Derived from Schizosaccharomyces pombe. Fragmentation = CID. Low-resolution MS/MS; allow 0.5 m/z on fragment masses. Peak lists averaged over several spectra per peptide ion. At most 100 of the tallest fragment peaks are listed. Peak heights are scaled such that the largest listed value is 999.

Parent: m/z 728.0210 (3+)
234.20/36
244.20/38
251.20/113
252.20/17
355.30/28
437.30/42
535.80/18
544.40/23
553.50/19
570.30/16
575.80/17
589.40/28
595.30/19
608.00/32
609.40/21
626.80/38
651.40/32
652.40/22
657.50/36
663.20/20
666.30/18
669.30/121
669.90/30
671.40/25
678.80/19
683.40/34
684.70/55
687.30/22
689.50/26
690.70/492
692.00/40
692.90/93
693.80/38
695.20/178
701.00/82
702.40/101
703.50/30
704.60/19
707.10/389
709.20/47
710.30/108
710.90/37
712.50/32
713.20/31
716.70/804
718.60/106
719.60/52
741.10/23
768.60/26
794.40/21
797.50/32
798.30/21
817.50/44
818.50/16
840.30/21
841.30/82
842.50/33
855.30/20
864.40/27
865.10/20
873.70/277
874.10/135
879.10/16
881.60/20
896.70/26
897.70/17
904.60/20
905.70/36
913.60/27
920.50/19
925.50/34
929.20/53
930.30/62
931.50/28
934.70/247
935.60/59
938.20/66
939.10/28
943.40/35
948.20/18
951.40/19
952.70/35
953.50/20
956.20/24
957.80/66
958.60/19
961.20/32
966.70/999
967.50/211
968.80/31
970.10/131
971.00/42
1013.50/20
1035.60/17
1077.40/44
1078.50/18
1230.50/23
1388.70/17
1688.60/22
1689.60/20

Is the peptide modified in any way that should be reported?
Yes, record oxidation on M11.

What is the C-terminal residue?
Lysine [K].

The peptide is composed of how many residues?
Peptide length = 19 residues.

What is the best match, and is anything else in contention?
IHGEPLFSSHM(ox)LDLSEEPK
ID confidence: 99%

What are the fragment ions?
966.70: y17^2+, 690.70: y18^3+, 873.70: y15^2+, 695.20: y12^2+, 970.10: b17^2+, 251.20: b2, 702.40: y6, 841.30: b15^2+, 938.20: y16^2+, 1077.40: y9, 817.50: y7, 437.30: b4, 244.20: y2, 626.80: b11^2+, 905.70: b16^2+, 683.40: b12^2+, 608.00: y10^2+, 797.50: b14^2+, 651.40: y11^2+, 703.50: y6 isotope, 355.30: y3-18, 589.40: y5, 768.60: y13^2+, 741.10: b13^2+, 794.40: b7, 881.60: b8, 1078.50: y9 isotope, 1388.70: y12, 818.50: y7 isotope

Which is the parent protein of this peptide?
Fructose-bisphosphate aldolase (fba1, P36580), residues 131 to 149.

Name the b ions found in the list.
b2, b4, b7, b8, b11, b12, b13, b14, b15, b16 and b17.